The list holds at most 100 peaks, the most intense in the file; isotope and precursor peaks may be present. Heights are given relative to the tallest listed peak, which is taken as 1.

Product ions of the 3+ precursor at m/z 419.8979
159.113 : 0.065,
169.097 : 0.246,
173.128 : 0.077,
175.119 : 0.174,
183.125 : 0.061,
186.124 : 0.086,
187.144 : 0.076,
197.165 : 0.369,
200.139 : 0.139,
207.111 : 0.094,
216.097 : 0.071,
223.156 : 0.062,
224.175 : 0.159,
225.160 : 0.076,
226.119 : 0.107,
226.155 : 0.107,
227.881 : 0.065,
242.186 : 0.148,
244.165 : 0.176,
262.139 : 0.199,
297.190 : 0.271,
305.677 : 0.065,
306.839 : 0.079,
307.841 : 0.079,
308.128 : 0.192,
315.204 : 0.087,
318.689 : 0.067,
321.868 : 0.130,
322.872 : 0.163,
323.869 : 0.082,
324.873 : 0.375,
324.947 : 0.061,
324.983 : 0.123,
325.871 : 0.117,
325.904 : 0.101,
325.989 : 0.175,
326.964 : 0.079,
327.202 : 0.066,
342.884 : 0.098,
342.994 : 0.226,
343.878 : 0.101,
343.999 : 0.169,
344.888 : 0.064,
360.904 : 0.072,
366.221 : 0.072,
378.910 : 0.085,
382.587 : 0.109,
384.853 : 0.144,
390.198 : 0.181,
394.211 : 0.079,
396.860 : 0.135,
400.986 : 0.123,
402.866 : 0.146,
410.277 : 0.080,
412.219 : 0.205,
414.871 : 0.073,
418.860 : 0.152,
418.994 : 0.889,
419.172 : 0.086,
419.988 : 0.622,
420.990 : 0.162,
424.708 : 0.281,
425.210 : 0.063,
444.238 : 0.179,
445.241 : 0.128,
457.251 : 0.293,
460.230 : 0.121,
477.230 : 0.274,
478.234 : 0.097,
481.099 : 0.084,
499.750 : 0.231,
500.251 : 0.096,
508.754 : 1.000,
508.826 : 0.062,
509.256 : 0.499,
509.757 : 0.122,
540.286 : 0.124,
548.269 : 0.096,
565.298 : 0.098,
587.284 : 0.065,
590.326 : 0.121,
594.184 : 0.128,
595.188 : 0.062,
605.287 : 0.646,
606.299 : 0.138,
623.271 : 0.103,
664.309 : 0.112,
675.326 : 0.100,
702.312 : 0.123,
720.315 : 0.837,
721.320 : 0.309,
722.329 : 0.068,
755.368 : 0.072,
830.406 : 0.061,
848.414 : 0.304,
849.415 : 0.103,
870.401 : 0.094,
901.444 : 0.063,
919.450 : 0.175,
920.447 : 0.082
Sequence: KLPAKDGASGADK (0.99)
Modifications: none; Calculated mass: 1256.6725 Da; Matched intensity: 47%; Bond coverage: 10 of 12; Neutral mass: 1256.672 Da; Order not shown by the fragments: G10-A11, D12-K13
Peak identities:
ion	m/z
int PA	169.097
int AK	200.139
int GAS	216.097
b2-18	224.175
b2-17	225.160
b2	242.186
y2	262.139
int PAK	297.190
b6-17^2	318.689
b6^2	327.202
y4	390.198
b4	410.277
int PAKD	412.219
y9^2	424.708
y9^2 iso1	425.210
y10^2	460.230
y5	477.230
y5 iso1	478.234
y11-18^2	499.750
y11-18^2 iso1	500.251
y11^2	508.754
y11^2 iso1	509.256
y11^2 iso2	509.757
y6	548.269
y12^2	565.298
y7-18	587.284
y7	605.287
y8-18	702.312
y8	720.315
y8 iso1	721.320
y8 iso2	722.329
y9-18	830.406
y9	848.414
y9 iso1	849.415
y10-18	901.444
y10	919.450
y10 iso1	920.447

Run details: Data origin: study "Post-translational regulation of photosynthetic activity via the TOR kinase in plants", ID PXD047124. organism=Nicotiana benthamiana. The sample: material: leaf; treatment: AZD-8055 (TOR inhibitor); dose: 10 µM. For digestion, trypsin was used. Tandem mass spectra were obtained on Q Exactive by means of HCD fragmentation.